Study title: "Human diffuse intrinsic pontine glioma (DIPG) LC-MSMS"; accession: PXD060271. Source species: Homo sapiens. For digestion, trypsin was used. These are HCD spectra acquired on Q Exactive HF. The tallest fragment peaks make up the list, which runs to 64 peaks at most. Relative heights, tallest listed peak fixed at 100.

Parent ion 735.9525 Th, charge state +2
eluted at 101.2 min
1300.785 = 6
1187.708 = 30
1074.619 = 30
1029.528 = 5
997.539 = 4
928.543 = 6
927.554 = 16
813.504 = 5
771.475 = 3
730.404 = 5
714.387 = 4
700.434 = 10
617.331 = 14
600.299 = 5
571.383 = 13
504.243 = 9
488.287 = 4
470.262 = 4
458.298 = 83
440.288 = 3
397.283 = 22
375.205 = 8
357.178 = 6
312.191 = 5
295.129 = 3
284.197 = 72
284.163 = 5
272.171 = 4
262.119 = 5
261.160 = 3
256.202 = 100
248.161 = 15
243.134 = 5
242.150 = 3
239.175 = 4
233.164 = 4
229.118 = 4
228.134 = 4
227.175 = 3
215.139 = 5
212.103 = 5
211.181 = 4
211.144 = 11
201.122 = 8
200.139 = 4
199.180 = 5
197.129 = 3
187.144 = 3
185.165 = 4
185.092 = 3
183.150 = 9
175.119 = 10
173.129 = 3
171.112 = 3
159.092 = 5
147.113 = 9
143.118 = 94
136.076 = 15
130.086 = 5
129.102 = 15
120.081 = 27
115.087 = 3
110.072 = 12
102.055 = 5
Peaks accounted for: immonium E at 102.06, immonium F at 120.08, y1-H2O at 129.10, y1-NH3 at 130.09, a1 at 143.12, y1 at 147.11, b1 at 171.11, IP-CO internal at 183.15, IT-CO internal at 187.14, IT-H2O internal at 197.13, LI-CO internal at 199.18, NI-CO internal at 200.14, IP internal at 211.14, IT internal at 215.14, LI internal at 227.18, NI internal at 228.13, IF-CO internal at 233.16, IE internal at 243.13, y2 at 248.16, a2 at 256.20, IF internal at 261.16, FN internal at 262.12, b2 at 284.20, PIT internal at 312.19, NIE internal at 357.18, IFN internal at 375.21, b3 at 397.28, y4-H2O at 440.29, y4 at 458.30, NIEI internal at 470.26, LIFN internal at 488.29, FNIE internal at 504.24, y5 at 571.38, y6 at 700.43, b6 at 771.48, y7 at 813.50, y8 at 927.55, y9 at 1074.62, y10 at 1187.71, y11 at 1300.79
Candidate peptides:
1) [Carbamidomethyl]-ILIFNIEIPITK, probability 85%
2) another sequence or form, probability 15%
Mods: carbamidomethylation on the N-terminus | Monoisotopic mass: 1469.8858 Da | Intensity explained: 83% | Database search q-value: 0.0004 | Source protein: HBS1-like protein (HBS1L, Q9Y450) | Residues: 585-596 | Organism: Homo sapiens | Observed mass: 1469.890 Da | Residues whose order the peaks leave open: P9-I10